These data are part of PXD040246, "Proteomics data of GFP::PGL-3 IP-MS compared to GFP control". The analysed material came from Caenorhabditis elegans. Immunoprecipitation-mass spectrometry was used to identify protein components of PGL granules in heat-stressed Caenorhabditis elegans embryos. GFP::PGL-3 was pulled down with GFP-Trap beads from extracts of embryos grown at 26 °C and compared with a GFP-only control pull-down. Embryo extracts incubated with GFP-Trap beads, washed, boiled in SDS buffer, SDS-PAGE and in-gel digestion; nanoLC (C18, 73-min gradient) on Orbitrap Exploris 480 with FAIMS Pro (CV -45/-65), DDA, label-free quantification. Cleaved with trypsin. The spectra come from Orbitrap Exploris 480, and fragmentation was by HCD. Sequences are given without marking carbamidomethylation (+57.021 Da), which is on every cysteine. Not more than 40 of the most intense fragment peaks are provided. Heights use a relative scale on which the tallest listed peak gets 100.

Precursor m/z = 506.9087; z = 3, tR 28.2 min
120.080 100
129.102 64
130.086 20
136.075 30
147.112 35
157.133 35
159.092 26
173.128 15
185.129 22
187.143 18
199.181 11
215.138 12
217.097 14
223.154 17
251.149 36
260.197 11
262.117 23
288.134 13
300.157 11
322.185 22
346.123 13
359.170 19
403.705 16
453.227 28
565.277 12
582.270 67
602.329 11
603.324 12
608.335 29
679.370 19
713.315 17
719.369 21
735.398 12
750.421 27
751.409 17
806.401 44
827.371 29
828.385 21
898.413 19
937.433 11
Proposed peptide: HLAMEMSEEWKK (very high)
Mods: none
Formula: C66H103N17O20S2
Matched intensity: 45%
Species: Caenorhabditis elegans
Neutral mass: 1517.704 Da
Residues the ladder does not order: H1-L2, E8-K11
Peak identities:
120.080 100 ?
129.102 64 y1-H2O
130.086 20 y1-NH3
136.075 30 ?
147.112 35 y1
157.133 35 ?
159.092 26 W immonium
173.128 15 ?
185.129 22 ?
187.143 18 ?
199.181 11 ?
215.138 12 ?
217.097 14 ?
223.154 17 a2
251.149 36 b2
260.197 11 ?
262.117 23 ?
288.134 13 ?
300.157 11 ?
322.185 22 b3
346.123 13 internal-SEE
359.170 19 ?
403.705 16 y6++
453.227 28 b4
565.277 12 ?
582.270 67 b5
602.329 11 ?
603.324 12 ?
608.335 29 ?
679.370 19 ?
713.315 17 b6
719.369 21 y5
735.398 12 ?
750.421 27 ?
751.409 17 ?
806.401 44 y6
827.371 29 ?
828.385 21 ?
898.413 19 ?
937.433 11 y7